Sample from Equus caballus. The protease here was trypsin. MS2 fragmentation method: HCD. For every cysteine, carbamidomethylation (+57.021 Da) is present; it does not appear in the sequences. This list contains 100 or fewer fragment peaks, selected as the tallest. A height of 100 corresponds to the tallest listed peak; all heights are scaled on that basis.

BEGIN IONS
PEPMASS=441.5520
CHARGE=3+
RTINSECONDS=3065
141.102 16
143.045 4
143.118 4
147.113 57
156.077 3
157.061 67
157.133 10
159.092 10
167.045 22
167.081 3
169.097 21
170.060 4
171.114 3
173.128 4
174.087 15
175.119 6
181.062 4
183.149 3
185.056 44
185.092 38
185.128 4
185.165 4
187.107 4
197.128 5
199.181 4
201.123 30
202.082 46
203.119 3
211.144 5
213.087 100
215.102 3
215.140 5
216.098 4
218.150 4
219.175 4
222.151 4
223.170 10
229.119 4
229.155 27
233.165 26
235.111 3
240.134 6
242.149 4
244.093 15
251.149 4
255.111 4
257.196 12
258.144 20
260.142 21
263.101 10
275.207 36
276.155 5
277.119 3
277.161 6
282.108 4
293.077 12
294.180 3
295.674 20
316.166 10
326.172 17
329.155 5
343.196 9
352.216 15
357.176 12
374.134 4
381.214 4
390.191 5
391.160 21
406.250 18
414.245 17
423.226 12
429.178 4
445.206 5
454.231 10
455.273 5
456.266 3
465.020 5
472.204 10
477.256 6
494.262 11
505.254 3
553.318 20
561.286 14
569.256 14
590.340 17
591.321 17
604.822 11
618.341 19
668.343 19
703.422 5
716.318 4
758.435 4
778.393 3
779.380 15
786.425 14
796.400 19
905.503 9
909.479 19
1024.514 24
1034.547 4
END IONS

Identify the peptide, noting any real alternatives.
SNPDIQDFMKK
Estimated confidence: very strong, 99%

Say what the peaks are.
y1 (147.11), a2 (174.09), b2-NH3 (185.06), b2 (202.08), y2-H2O (257.20), y2 (275.21), y4^2 (277.16), b3-NH3 (282.11), int PDI (326.17), int DIQ (357.18), y6-NH3^2 (390.19), int QDF (391.16), y3 (406.25), int PDIQ (454.23), int DIQD (472.20), y4 (553.32), y9^2 (561.29), int PDIQD (569.26), y5 (668.34), y6-H2O (778.39), y6-NH3 (779.38), y6 (796.40), y7 (909.48), y8 (1024.51)

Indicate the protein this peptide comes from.
Beta-hexosaminidase (HEXA, A0A5F5PPC4), residues 331 to 341.

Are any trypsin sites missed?
1 found, after K10.

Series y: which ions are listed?
y1, y2, y3, y4, y5, y6, y7, y8 and y9.

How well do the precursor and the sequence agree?
We calculate m/z 441.5518, so the error is +0.4 ppm.